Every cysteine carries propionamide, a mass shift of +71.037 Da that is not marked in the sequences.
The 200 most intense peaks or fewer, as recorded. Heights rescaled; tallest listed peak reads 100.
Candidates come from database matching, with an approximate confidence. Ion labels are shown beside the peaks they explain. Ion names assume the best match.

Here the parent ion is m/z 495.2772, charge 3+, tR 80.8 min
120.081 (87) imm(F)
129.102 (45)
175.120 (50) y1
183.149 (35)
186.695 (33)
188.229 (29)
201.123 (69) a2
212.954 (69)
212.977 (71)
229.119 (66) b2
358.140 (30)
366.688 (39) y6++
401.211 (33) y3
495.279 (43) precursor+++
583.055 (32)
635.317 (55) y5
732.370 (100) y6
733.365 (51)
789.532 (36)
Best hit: DLVITPIPSFPER
Match confidence: 0.90
Mods: none | Molecular formula: C69H110N16O20 | Monoisotopic mass: 1482.8082 Da | Matched intensity: 56% | Backbone bonds with an ion: 5 of 12 | Source protein: Bile acid-CoA:amino acid N-acyltransferase (LOC530653, F1MBX4) | Observed mass: 1482.810 Da

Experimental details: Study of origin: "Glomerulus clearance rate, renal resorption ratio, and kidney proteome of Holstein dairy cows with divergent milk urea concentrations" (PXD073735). Origin (species): Bos taurus. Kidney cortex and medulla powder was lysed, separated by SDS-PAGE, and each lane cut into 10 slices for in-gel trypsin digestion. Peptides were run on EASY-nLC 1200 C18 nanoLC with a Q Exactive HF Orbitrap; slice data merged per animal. Sample details: strain: German Holstein; material: kidney cortex and medulla; medium: total mixed ration, 15% crude protein. The digest was prepared with trypsin. Instrument: Q Exactive HF.